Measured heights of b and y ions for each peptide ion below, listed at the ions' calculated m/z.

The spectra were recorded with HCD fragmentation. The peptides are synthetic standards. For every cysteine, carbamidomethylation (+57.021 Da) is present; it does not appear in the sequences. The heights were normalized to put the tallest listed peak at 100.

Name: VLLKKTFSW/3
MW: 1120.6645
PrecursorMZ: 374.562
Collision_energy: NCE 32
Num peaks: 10
205.10 100 y_1
213.16 50 b_2
292.13 84 y_2
398.72 11 y_6 2+
439.20 6 y_3
455.26 26 y_7 2+
511.81 12 y_8 2+
668.34 65 y_5
796.44 100 y_6
909.52 17 y_7

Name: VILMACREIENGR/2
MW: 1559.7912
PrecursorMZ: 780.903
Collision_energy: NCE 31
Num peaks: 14
175.12 47 y_1
213.16 87 b_2
232.14 8 y_2
326.24 66 b_3
346.18 100 y_3
475.23 24 y_4
588.31 30 y_5
674.83 12 y_11 2+
717.35 26 y_6
731.37 12 y_12 2+
973.50 34 b_8
1086.58 11 b_9
1215.62 89 b_10
1386.69 25 b_12

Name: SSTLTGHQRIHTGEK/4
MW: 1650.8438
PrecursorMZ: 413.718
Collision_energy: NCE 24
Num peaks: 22
147.11 6 y_1
175.07 25 b_2
276.12 1 b_3
276.16 1 y_2
333.18 1 y_3
361.20 4 b_10 3+
369.20 4 y_9 3+
388.21 7 y_10 3+
420.74 2 y_7 2+
421.89 31 y_11 3+
434.22 3 y_4
459.58 47 y_12 3+
484.77 10 y_8 2+
493.27 98 y_13 3+
502.59 1 b_14 3+
522.28 35 y_14 3+
553.30 5 y_9 2+
571.28 13 y_5
581.81 24 y_10 2+
632.33 100 y_11 2+
688.87 21 y_12 2+
739.40 1 y_13 2+

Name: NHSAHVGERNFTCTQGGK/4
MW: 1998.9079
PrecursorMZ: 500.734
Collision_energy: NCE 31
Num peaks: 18
147.11 13 y_1
204.13 6 y_2
252.11 16 b_2
261.16 11 y_3
274.12 29 b_5 2+
323.66 6 b_6 2+
389.21 5 y_4
410.18 6 b_4
417.20 6 b_11 3+
450.88 6 b_12 3+
490.26 8 y_5
530.92 9 y_14 3+
547.24 24 b_5
583.61 31 y_16 3+
629.30 8 y_17 3+
650.29 13 y_6
677.81 100 y_12 2+
727.35 36 y_13 2+

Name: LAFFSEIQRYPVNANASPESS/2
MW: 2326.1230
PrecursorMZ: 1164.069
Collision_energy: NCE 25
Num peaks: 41
185.13 2 b_2
193.08 1 y_2
322.12 2 y_3
332.20 7 b_3
419.18 100 y_4
479.27 1 b_4
506.21 30 y_5
566.30 1 b_5
577.25 3 y_6
676.85 1 b_11 2+
691.29 5 y_7
695.34 6 b_6
696.33 2 y_13 2+
726.39 1 b_12 2+
762.33 4 y_8
808.42 3 b_7
818.93 3 b_14 2+
875.95 1 b_15 2+
876.37 5 y_9
881.42 1 y_16 2+
911.47 6 b_16 2+
936.48 2 b_8
954.98 2 b_17 2+
998.47 1 y_18 2+
1068.03 1 b_19 2+
1072.49 16 y_11
1092.58 22 b_9
1235.55 6 y_12
1255.65 35 b_10
1352.70 1 b_11
1391.66 6 y_13
1451.77 13 b_12
1519.71 5 y_14
1565.81 6 b_13
1632.80 3 y_15
1636.85 7 b_14
1750.89 4 b_15
1761.84 1 y_16
1821.93 8 b_16
1848.87 2 y_17
1908.96 17 b_17

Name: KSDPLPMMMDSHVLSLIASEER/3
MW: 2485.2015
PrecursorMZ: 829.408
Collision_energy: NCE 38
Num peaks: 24
175.12 36 y_1
216.13 9 b_2
304.16 29 y_2
331.16 43 b_3
428.21 5 b_4
520.24 11 y_4
541.30 20 b_5
591.27 27 y_5
670.86 4 y_12 2+
685.80 16 b_12 2+
704.36 31 y_6
735.33 5 b_13 2+
817.44 16 y_7
859.42 5 y_15 2+
900.43 8 b_8
904.47 61 y_8
973.46 18 y_17 2+
1017.56 100 y_9
1031.47 5 b_9
1116.63 40 y_10
1233.53 15 b_11
1253.68 11 y_11
1340.72 9 y_12
1455.74 10 y_13

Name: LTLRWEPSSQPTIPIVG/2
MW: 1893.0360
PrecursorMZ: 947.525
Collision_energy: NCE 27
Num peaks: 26
175.11 6 y_2
288.19 2 y_3
328.22 1 b_3
385.24 100 y_4
484.32 3 b_4
492.27 1 b_8 2+
498.33 4 y_5
535.79 1 b_9 2+
599.81 12 b_10 2+
648.34 3 b_11 2+
670.40 1 b_5
696.43 12 y_7
698.86 10 b_12 2+
755.41 12 b_13 2+
799.45 23 b_6
803.93 8 b_14 2+
860.48 4 b_15 2+
896.50 1 b_7
910.01 3 b_16 2+
983.53 4 b_8
1070.56 5 b_9
1095.60 3 y_11
1198.62 45 b_10
1295.67 1 b_11
1396.72 8 b_12
1509.81 91 b_13

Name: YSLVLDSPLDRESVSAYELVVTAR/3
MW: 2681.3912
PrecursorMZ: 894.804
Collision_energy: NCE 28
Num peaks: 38
175.12 5 y_1
246.16 3 y_2
251.10 17 b_2
347.20 5 y_3
364.19 32 b_3
446.27 16 y_4
463.26 26 b_4
475.77 2 y_8 2+
545.34 21 y_5
576.34 6 b_5
604.34 2 y_11 2+
658.42 20 y_6
691.37 6 b_6
694.86 1 b_12 2+
738.37 4 b_13 2+
778.40 2 b_7
787.47 19 y_7
787.91 2 b_14 2+
790.43 10 y_14 2+
831.42 3 b_15 2+
847.94 3 y_15 2+
866.94 2 b_16 2+
948.47 2 b_17 2+
950.53 23 y_8
953.01 32 y_17 2+
996.52 56 y_18 2+
1012.99 3 b_18 2+
1021.57 11 y_9
1054.04 75 y_19 2+
1108.60 21 y_10
1110.58 100 y_20 2+
1160.11 34 y_21 2+
1207.67 4 y_11
1216.66 13 y_22 2+
1260.17 5 y_23 2+
1294.70 2 y_12
1475.74 2 b_13
1574.81 3 b_14

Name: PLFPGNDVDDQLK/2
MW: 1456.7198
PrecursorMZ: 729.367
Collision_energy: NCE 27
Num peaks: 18
147.11 3 y_1
211.14 70 b_2
260.20 3 y_2
358.21 32 b_3
388.26 3 y_3
503.28 5 y_4
550.76 30 y_10 2+
618.31 4 y_5
624.30 51 y_11 2+
717.38 4 y_6
832.40 2 y_7
946.45 3 y_8
955.45 2 b_9
1003.47 8 y_9
1100.52 100 y_10
1247.59 18 y_11
1311.62 1 b_12
1360.67 2 y_12

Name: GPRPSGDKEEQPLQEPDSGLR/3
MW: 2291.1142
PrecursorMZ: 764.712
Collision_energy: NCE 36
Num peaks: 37
155.08 4 b_2
175.12 17 y_1
288.20 1 y_2
311.18 28 b_3
322.67 6 y_6 2+
334.16 1 b_7 2+
345.22 4 y_3
398.21 4 b_8 2+
432.26 93 y_4
451.22 2 y_8 2+
462.73 23 b_9 2+
495.27 6 b_5
527.25 17 b_10 2+
547.28 9 y_5
552.29 9 b_6
556.29 8 y_10 2+
591.28 16 b_11 2+
639.81 8 b_12 2+
644.34 100 y_6
667.32 81 b_7
696.35 6 b_13 2+
760.38 3 b_14 2+
773.38 38 y_7
795.41 18 b_8
813.41 1 y_14 2+
824.90 1 b_15 2+
901.44 49 y_8
924.45 13 b_9
991.48 2 y_18 2+
1014.52 24 y_9
1053.50 20 b_10
1069.53 1 y_19 2+
1111.57 86 y_10
1181.55 20 b_11
1239.63 3 y_11
1368.68 1 y_12
1391.69 1 b_13